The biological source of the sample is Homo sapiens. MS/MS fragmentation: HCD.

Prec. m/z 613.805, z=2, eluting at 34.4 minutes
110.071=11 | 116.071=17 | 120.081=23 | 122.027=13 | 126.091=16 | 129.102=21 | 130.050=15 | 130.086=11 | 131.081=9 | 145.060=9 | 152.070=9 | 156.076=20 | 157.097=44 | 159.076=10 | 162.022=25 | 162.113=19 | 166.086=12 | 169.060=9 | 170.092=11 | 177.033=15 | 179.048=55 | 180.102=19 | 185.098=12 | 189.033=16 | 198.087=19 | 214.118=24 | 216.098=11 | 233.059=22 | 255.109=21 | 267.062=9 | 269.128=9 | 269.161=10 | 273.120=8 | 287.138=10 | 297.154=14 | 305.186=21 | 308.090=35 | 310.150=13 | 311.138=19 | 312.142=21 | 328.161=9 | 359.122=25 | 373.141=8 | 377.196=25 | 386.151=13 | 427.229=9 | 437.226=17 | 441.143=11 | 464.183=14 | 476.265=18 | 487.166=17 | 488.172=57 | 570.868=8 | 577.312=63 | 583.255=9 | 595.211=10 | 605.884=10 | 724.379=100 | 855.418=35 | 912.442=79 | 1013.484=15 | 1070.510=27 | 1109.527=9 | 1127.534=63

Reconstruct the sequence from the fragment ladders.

From precursor m/z 613.805 and charge 2+, the neutral mass comes to 1225.595 Da.

Start at 19.018 (water plus a proton) and follow the y series from the C-terminus:
y 377.196: +358.178 = a gap that this step does not resolve
y 476.265: +99.069 = V
y 577.312: +101.047 = T
y 724.379: +147.067 = F
y 855.418: +131.039 = M
y 912.442: +57.024 = G
y 1013.484: +101.042 = T
y 1070.510: +57.026 = G
y 1127.534: +57.024 = G
Last y ion to whole peptide (MH+): 99.07 = V

Reading the b ions from the N-terminus, with a proton (1.007) as the start:
b 157.097: +156.090 = a gap that could be R, or G + V
b 214.118: +57.021 = G

What the steps support is VGGTGMFTV<358.178>; they leave the rest open.

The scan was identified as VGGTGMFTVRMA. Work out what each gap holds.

RMA weighs 358.179, for the gap of 358.178.
Total: 1225.595 Da calculated, 1225.595 Da from the precursor.

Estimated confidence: near certain, 99%
Fragment matches: 377.20 = y3, 476.27 = y4, 577.31 = y5, 724.38 = y6, 855.42 = y7, 912.44 = y8, 1013.48 = y9, 1070.51 = y10, 1127.53 = y11, 157.10 = b2, 214.12 = b3, 1109.53 = y11-H2O, 297.15 = b4-H2O, 129.10 = a2, 131.08 = internal GT-CO, 159.08 = internal GT, 198.09 = internal GGT-H2O, 216.10 = internal GGT, 273.12 = internal GGTG, 120.08 = Imm-F